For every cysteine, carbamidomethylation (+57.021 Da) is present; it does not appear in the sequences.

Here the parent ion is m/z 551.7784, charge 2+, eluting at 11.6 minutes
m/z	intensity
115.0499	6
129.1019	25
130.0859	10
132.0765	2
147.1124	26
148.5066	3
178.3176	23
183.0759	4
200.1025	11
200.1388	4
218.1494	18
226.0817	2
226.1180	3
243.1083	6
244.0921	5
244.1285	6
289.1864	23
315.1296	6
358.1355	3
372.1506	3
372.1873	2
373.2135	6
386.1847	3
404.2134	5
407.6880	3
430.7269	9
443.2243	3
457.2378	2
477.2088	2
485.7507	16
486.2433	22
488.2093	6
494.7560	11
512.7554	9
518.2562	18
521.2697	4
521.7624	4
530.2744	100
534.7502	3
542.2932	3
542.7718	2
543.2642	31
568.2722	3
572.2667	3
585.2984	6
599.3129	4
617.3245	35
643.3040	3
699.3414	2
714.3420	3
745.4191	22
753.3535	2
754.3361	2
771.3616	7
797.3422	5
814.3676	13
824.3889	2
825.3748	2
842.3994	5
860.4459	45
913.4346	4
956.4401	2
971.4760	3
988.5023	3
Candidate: (+43.01)-AQDKVNDAAK
Probability correct: 85%
Modified residues: carbamylation on the N-terminus | Chemical formula: C44H75N15O18 | Precursor mass error: +0.7 ppm | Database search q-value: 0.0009
Fragment ions: 860.4459 is y8, 617.3245 is y6, 543.2642 is precursor-NH3++, 147.1124 is y1, 129.1019 is y1-H2O, 289.1864 is y3, 486.2433 is y9-NH3++, 745.4191 is y7, 218.1494 is y2, 518.2562 is y5, 485.7507 is y9-H2O++, 814.3676 is b7, 494.7560 is y9++, 130.0859 is y1-NH3, 430.7269 is y8++, 373.2135 is y7++, 243.1083 is b2, 244.1285 is internal DK, 115.0499 is b1, 585.2984 is b5, 797.3422 is b7-NH3, 244.0921 is internal QD, 404.2134 is y4, 200.1388 is y2-H2O, 599.3129 is y6-H2O, 372.1506 is internal NDAA, 358.1355 is b3, 971.4760 is y9-NH3, 568.2722 is b5-NH3, 988.5023 is y9, 407.6880 is b7++, 542.7718 is precursor-H2O++, 457.2378 is internal DKVN, 372.1873 is internal QDK, 226.0817 is b2-NH3, 956.4401 is b9, 699.3414 is b6

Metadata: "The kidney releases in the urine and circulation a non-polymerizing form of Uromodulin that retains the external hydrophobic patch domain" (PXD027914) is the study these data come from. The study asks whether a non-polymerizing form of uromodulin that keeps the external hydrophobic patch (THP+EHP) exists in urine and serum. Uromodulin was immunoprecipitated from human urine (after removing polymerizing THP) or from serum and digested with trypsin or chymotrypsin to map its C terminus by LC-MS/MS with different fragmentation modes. Experimental condition: organism: Homo sapiens; method: Orbitrap Fusion Lumos, trypsin digest, EThcD. Proteins were digested with trypsin. Note that fragmentation was by HCD.